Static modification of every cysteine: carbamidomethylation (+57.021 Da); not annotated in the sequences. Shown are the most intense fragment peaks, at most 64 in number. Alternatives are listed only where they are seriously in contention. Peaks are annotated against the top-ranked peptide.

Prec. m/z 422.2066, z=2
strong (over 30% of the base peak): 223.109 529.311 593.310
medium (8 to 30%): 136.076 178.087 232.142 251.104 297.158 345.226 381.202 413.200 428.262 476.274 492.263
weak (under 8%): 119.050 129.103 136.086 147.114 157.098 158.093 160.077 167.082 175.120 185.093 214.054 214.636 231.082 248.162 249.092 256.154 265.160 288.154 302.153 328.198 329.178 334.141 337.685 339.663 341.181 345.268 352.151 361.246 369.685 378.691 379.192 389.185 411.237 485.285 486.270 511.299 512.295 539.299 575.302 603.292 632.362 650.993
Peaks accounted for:
y1 +R 175.120
y2 +G 232.142
y3 +L 345.226
y4 +M[Oxidation] 492.263
y5 +T 593.310
y5++ 297.158
y6++ +Y 378.691
b2 +SY 251.104
b3 +T 352.151
y1-NH3 158.093
y3-NH3 328.198
y4-CH4SO 428.262
y5-CH4SO 529.311
y5-H2O 575.302
y5-CH4SO++ 265.160
y5-H2O++ 288.154
y6-H2O++ 369.685
b3-H2O 334.141
a2 223.109
precursor-H2O++ 413.200
internal TM[Oxidation]-H2O 231.082
internal TM[Oxidation] 249.092
imm Y 136.076
Shortlist:
  SYTM[Oxidation]LGR (confidence 0.99)
Error: +3.6 ppm | Share of listed intensity explained: 79% | Bond coverage: 6 of 6 | Protein match: Kinesin-like protein KIF25 (KIF25, Q9UIL4) | Location: 72-78 | Species: Homo sapiens | Neutral mass: 842.399 Da | Order taken from the database: none

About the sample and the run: The sample comes from Homo sapiens. The digesting enzyme was trypsin. MS/MS fragmentation: HCD.